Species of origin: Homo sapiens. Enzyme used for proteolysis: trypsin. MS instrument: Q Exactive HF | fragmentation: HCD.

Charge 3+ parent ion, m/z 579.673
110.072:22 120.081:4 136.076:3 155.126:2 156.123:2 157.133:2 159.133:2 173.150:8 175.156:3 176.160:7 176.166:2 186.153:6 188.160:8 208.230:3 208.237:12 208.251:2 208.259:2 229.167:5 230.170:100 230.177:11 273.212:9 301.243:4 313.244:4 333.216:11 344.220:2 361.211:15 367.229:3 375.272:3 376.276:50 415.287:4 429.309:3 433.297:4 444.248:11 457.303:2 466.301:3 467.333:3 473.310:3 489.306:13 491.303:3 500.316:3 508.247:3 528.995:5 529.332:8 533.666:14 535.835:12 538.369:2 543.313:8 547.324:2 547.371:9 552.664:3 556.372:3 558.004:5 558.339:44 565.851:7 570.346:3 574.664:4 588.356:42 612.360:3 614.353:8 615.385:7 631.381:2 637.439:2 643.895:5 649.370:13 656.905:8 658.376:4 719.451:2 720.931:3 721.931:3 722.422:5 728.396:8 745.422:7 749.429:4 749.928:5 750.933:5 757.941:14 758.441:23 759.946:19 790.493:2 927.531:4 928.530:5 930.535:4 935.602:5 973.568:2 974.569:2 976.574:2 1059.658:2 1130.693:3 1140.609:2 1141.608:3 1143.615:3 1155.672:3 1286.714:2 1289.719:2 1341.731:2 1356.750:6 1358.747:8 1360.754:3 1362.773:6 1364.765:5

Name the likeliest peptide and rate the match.
[+229.1629]-MM[+15.9949]VANK[+229.1629]PDK[+229.1629] [98%]

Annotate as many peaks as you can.
376.276 → y1 +K[+229.1629]
491.303 → y2 +D
588.356 → y3 +P
473.310 → y4++ +K[+229.1629]
1059.658 → y5 +N
1130.693 → y6 +A
565.851 → y6++
615.385 → y7++ +V
361.211 → b1 +[+229.1629]-M
508.247 → b2 +M[+15.9949]
570.346 → y3-H2O
444.248 → b2-CH4SO
543.313 → b3-CH4SO
614.353 → b4-CH4SO
728.396 → b5-CH4SO
333.216 → a1
558.339 → p-CH4SO+++
230.170 → cleaved tag

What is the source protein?
Sorting nexin-2 (SNX2, O60749), residues 434 to 442.

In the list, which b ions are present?
b1 and b2.